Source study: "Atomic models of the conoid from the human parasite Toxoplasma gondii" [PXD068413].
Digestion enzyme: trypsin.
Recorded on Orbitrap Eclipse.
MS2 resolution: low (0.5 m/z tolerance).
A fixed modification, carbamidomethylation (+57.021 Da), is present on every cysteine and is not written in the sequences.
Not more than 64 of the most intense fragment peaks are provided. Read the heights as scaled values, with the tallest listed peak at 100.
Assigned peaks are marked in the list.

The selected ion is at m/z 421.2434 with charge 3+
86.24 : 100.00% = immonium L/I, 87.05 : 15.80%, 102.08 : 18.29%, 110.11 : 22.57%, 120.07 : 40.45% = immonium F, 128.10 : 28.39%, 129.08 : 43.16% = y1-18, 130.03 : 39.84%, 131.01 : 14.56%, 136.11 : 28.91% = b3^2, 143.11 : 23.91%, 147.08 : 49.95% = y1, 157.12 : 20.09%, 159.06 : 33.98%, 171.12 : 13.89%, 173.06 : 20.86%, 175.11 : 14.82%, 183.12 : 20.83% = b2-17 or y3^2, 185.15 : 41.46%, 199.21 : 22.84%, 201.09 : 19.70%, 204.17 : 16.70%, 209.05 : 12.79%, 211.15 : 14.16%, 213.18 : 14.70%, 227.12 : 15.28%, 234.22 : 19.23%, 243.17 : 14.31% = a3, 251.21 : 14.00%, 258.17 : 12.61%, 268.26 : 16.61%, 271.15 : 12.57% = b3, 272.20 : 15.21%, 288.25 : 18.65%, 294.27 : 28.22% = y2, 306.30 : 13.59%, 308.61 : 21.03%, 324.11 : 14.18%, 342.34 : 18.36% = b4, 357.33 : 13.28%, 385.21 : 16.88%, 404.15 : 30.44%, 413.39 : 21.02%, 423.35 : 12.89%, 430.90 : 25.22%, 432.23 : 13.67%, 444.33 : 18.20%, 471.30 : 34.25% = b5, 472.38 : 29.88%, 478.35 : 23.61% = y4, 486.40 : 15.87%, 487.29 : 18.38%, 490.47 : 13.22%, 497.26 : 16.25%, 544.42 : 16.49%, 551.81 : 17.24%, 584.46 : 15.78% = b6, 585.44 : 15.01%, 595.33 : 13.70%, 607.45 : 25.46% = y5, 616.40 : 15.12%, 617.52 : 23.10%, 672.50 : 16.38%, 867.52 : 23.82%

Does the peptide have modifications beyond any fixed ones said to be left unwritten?
No.

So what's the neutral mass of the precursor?
(m/z − 1.00728) × 3 = 1260.708 Da.

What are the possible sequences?
#1 KAAAEIAELAFK | 99%

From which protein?
Protein phosphatase (TGME49_254410, S8GIL8), residues 562 to 573.

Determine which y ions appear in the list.
y1, y2, y4 and y5.

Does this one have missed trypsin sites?
The missed-cleavage count is 1, with no cut after K1.

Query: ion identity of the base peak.
Ion immonium L/I is the peak at m/z 86.24: the immonium ion of leucine or isoleucine.